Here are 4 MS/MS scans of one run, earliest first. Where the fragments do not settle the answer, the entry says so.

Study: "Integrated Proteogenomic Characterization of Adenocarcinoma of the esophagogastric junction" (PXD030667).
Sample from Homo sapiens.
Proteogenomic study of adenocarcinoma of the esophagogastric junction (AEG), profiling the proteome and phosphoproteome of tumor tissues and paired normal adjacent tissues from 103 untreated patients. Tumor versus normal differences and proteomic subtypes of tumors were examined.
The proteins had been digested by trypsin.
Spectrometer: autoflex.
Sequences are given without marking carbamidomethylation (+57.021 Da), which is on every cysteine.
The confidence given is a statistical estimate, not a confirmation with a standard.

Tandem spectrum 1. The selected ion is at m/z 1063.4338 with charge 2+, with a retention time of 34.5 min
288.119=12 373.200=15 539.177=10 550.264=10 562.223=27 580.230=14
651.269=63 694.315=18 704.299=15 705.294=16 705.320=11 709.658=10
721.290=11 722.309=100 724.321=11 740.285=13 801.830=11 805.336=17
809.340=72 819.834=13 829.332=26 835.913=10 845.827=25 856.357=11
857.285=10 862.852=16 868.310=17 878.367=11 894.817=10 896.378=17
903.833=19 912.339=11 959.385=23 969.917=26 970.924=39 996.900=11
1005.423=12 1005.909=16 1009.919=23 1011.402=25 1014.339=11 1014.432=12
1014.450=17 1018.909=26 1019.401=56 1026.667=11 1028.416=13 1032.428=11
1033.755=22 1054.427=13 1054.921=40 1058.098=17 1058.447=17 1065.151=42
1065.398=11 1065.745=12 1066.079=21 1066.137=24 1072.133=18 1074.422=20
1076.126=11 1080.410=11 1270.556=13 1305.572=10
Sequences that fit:
- GGSYSQAASSN[Deamidated]SAQGS[Phospho]DVSLTA | 85%
- none of these | 15%
Bonds covered: 8 of 21
Neutral mass: 2124.853 Da
Identified fragments:
b6-H2O: 562.223
b6: 580.230
b7: 651.269
a8: 694.315
b8-H2O: 704.299
b8-NH3: 705.294
b8: 722.309
b9: 809.340
y8: 829.332
b10-H2O: 878.367
b10: 896.378
b11: 1011.402
precursor-H3PO4++: 1014.450
y10: 1028.416
precursor-H2O++: 1054.427
precursor-NH3++: 1054.921
b12-H2O: 1080.410

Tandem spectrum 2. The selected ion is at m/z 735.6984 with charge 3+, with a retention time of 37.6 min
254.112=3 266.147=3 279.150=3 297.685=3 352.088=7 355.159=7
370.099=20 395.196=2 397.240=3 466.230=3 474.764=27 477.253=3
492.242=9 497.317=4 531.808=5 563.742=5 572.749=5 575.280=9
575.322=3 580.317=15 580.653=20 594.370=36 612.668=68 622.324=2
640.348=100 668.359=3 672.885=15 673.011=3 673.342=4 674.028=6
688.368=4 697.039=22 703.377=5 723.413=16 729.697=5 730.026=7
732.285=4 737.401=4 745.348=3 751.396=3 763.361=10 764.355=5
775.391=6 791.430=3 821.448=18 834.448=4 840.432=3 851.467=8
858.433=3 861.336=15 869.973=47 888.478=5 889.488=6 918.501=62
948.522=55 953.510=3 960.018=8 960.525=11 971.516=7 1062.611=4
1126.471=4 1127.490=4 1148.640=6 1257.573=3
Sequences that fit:
- YQVLLSLMLSS[Phospho]QTKDQVTA | 20%
- YQVLLSLMLSSQT[Phospho]KDQVTA | 15%
- YQVLLSLMLSSQTKDQVT[Phospho]A | 10%
- none of these | 55%
The site of the modification is ambiguous.
Neutral mass: 2204.073 Da
Identified fragments, assuming the first:
y10-H2O++: 563.742
y10++: 572.749
precursor-H2O+++: 729.697
precursor-NH3+++: 730.026
b8: 948.522
y10-H2O: 1126.471
b10: 1148.640
y11: 1257.573

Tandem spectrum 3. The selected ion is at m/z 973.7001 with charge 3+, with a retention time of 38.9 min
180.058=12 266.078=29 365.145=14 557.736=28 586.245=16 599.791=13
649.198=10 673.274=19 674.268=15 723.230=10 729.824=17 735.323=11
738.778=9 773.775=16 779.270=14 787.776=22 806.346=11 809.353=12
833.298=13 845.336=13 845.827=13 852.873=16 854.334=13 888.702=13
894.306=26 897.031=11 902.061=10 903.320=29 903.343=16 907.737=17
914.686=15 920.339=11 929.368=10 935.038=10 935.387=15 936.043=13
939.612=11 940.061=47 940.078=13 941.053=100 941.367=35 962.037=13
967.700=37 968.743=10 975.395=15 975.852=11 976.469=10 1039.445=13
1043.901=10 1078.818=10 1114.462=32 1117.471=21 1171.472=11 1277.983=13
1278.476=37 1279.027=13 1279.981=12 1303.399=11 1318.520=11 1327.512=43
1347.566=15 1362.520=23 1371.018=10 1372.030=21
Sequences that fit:
- S[Phospho]RTLS[Phospho]QSS[Phospho]ESGTLSSGPPGHTMEVSC | 35%
- S[Phospho]RT[Phospho]LSQSS[Phospho]ESGTLSSGPPGHTMEVSC | 20%
- SRT[Phospho]LS[Phospho]QSS[Phospho]ESGTLSSGPPGHTMEVSC | 15%
- S[Phospho]RT[Phospho]LSQS[Phospho]SESGTLSSGPPGHTMEVSC | 10%
- none of these | 20%
The site of the modification is ambiguous.
Neutral mass: 2918.078 Da
Identified fragments, assuming the first:
y2: 266.078
y3: 365.145
y10++: 557.736
y11++: 586.245
y13++: 673.274
y14++: 729.824
b6-H3PO4: 735.323
b13-H3PO4++: 738.778
b13-NH3++: 779.270
b13++: 787.776
b6: 833.298
y7-H2O: 845.336
b16-H3PO4++: 854.334
b16-H2O++: 894.306
b16++: 903.320
b7: 920.339
precursor-H3PO4+++: 941.053
precursor-H2O+++: 967.700
y20++: 1043.901
y10: 1114.462
y11: 1171.472
b23++: 1277.983
b23++ 13C: 1278.476
b10: 1303.399
b24-H2O++: 1318.520
b24++: 1327.512
b25-NH3++: 1362.520
b25++: 1371.018

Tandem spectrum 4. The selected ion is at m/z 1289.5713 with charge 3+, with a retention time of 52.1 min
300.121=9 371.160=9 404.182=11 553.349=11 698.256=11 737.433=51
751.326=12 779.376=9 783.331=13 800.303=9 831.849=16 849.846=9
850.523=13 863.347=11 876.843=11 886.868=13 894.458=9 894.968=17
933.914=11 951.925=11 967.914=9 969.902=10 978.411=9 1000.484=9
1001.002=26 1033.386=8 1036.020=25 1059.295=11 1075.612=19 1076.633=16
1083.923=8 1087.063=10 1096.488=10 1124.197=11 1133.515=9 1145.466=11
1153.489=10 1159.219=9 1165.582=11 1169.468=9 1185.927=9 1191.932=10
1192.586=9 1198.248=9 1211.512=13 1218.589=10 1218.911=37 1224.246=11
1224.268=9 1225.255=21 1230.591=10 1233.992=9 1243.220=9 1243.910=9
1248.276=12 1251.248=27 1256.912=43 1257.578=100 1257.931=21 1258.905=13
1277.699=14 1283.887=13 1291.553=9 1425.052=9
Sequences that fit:
- T[Phospho]S[Phospho]LSSLRS[Phospho]EHSNGTVAPDSPASPASDGPALPSPAIPR | 10%
- T[Phospho]SLS[Phospho]SLRS[Phospho]EHSNGTVAPDSPASPASDGPALPSPAIPR | 10%
- T[Phospho]S[Phospho]LS[Phospho]SLRSEHSNGTVAPDSPASPASDGPALPSPAIPR | 10%
- T[Phospho]S[Phospho]LSSLRSEHS[Phospho]NGTVAPDSPASPASDGPALPSPAIPR | 10%
- none of these | 60%
The site of the modification is ambiguous.
Neutral mass: 3865.692 Da
Identified fragments, assuming the first:
internal PDS: 300.121
internal APDS: 371.160
y5: 553.349
y7: 737.433
b14-H3PO4++: 800.303
b15-H3PO4++: 849.846
y8: 850.523
y19++: 894.458
y19++ 13C: 894.968
y22++: 1036.020
y11: 1075.612
b19++: 1083.923
precursor-H3PO4+++: 1256.912
y13: 1277.699
precursor-NH3+++: 1283.887
b27++: 1425.052